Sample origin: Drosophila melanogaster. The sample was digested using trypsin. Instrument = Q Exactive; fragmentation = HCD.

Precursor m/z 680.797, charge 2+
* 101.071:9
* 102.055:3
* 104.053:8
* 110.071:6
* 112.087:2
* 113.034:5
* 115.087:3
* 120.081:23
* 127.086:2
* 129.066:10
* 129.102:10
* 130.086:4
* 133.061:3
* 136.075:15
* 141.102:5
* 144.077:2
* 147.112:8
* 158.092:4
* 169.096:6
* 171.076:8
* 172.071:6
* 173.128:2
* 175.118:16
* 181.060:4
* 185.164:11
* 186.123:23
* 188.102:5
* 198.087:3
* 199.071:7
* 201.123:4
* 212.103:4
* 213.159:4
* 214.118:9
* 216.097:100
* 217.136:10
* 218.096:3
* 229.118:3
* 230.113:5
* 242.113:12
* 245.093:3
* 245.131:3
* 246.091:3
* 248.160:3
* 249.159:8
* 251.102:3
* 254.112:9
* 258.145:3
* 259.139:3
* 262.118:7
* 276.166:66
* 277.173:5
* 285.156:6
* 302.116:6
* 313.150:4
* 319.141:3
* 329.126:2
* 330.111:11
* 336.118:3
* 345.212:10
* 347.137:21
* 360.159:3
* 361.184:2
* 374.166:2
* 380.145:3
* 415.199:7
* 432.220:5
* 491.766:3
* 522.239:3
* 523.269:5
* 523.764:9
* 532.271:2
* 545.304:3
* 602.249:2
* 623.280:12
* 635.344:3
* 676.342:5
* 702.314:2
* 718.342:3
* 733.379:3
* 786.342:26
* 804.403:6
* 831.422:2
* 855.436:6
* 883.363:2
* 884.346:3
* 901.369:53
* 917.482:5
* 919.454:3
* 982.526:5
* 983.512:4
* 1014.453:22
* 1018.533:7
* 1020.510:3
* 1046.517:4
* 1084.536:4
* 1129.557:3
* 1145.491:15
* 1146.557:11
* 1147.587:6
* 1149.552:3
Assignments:
y1+ +R	175.118
y2+ +T	276.166
y5+ +TMD	623.280
y6+ +Y	786.342
y7+ +D	901.369
y8+ +I	1014.453
y9+ +M	1145.491
b2+ +TN	216.097
b3+ +M	347.137
y1-NH3+	158.092
y2-NH3+	259.139
y3-NH3+	374.166
y7-H2O+	883.363
y7-NH3+	884.346
b2-H2O+	198.087
b2-NH3+	199.071
b3-H2O+	329.126
b3-NH3+	330.111
a2+	188.102
a3+	319.141
internal ID-CO	201.123
internal MI-CO	217.136
internal NM-CO	218.096
internal ID	229.118
internal MI	245.131
internal NM	246.091
internal MID	360.159
internal DYT	380.145
imm M	104.053
imm R-NH3	112.087
imm Y	136.075
Proposed peptides:
#1 TNMIDYTMDTR	0.99
Molecular formula: C55H89N15O21S2; Cleavages seen: 7 of 10; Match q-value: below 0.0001; Protein: Eukaryotic translation initiation factor 3 subunit E (eIF3e, O77410); Order not shown by the fragments: T1-N2, T7-D9